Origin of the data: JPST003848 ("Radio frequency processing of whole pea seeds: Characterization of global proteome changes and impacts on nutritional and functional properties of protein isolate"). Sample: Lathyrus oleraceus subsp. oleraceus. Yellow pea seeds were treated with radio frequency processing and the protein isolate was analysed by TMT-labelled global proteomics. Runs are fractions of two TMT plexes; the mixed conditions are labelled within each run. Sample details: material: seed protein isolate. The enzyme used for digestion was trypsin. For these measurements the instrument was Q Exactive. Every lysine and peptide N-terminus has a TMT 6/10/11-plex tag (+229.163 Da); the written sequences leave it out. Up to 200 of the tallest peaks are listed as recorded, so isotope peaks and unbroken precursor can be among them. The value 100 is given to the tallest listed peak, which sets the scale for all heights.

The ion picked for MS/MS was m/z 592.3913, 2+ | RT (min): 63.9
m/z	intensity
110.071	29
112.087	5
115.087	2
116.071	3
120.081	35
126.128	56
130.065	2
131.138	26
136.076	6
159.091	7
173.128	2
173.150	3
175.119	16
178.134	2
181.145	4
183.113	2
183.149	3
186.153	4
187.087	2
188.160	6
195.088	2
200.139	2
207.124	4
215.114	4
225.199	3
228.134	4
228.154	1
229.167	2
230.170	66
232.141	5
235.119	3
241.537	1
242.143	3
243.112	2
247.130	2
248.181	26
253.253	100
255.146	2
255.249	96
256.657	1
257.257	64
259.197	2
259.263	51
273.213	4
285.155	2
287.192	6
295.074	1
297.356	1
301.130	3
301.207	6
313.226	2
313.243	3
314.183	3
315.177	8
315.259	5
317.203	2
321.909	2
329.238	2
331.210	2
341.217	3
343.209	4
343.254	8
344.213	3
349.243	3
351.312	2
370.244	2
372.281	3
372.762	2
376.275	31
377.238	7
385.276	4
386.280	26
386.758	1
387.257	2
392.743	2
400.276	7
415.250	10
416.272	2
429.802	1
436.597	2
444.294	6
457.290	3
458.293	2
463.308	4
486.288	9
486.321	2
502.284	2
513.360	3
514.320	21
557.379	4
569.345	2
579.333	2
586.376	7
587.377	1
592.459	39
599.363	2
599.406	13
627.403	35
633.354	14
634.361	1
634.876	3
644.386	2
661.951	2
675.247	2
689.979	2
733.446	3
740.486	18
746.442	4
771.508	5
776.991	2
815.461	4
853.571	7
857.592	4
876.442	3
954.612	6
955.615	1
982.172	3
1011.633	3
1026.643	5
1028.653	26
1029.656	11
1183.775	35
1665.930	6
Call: GLNLILVGR
Reliability: 90%
Elemental formula: C51[13C]4H99N14[15N]O13
Mass error: +2.5 ppm
Share of listed intensity explained: 29%
Bond coverage: 8 of 8
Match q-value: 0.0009
Protein match: Very-long-chain 3-oxoacyl-CoA reductase 1 (KIW84_052811, A0A9D4WR45)
Protein positions: 77-85
Organism: Pisum sativum
Peak assignments: 112.087: Imm-R-NH3 | 126.128: reporter | 131.138: reporter | 175.119: y1 | 215.114: y2-NH3 | 230.170: intact tag | 232.141: y2 | 259.197: a1 | 287.192: b1 | 314.183: y3-NH3 | 331.210: y3 | 372.281: a2 | 400.276: b2 | 444.294: y4 | 486.321: a3 | 514.320: b3 | 557.379: y5 | 599.406: a4 | 627.403: b4 | 740.486: b5 | 853.571: b6 | 1183.775: prec